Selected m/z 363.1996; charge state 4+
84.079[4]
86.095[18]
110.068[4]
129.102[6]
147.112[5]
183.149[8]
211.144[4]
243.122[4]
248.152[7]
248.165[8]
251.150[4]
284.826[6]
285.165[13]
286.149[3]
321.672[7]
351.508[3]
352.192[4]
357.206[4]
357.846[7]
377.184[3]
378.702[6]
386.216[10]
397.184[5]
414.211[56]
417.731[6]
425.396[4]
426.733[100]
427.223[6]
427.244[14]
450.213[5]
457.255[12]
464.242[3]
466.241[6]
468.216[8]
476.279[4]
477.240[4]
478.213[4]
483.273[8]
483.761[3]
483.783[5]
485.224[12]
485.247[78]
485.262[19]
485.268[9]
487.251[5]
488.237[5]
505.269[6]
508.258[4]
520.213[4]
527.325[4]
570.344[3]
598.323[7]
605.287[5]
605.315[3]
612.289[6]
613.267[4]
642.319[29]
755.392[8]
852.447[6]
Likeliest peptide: RQEALPLHQETK, 99%
Precursor error: -2.9 ppm | Matched intensity: 68% | Taxon: Homo sapiens | Measured neutral mass: 1448.769 Da | Order not shown by the fragments: R1-Q2, Q9-E10
Peak identities:
- 86.095: immonium L/I
- 110.068: immonium H
- 129.102: y1-H2O
- 147.112: y1
- 183.149: int(LP-CO)
- 211.144: int(LP)
- 248.165: y2
- 251.150: int(LH)
- 284.826: y7+++
- 285.165: b2
- 386.216: a3
- 397.184: b3-NH3
- 414.211: b3
- 417.731: y7-H2O++
- 426.733: y7++
- 468.216: b4-NH3
- 483.273: y8++
- 485.247: b4
- 487.251: y4-H2O
- 488.237: y4-NH3
- 505.269: y4
- 598.323: b5
- 642.319: y5
- 755.392: y6
- 852.447: y7

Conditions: The sample is from Homo sapiens. The sample: material: induced pluripotent stem cells; strain: 32R1-P32. Protease for the digest: trypsin. Data were collected on TripleTOF 5600.